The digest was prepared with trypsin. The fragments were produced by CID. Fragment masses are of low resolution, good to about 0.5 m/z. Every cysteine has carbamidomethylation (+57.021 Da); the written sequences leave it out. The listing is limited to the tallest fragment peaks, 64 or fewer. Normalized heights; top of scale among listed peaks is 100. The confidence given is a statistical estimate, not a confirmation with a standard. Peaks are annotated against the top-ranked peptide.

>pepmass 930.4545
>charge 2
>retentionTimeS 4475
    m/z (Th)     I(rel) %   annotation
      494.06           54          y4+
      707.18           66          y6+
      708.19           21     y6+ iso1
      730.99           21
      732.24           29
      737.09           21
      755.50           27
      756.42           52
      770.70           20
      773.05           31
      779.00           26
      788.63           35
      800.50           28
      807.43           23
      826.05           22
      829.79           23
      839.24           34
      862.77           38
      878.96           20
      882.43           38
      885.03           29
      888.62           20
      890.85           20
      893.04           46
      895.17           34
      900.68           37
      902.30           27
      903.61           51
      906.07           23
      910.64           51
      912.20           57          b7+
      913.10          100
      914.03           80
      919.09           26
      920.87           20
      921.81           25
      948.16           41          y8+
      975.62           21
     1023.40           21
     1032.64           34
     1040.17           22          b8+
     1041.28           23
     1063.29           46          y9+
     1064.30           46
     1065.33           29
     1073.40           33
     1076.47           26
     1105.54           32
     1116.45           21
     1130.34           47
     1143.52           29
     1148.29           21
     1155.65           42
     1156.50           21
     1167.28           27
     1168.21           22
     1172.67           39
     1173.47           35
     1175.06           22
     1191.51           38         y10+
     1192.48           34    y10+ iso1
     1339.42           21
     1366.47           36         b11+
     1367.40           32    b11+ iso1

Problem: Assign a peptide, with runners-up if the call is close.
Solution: FINFFQDQINVSEMK
Probability: 99%
Next best: none

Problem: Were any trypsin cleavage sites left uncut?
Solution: The peptide contains none.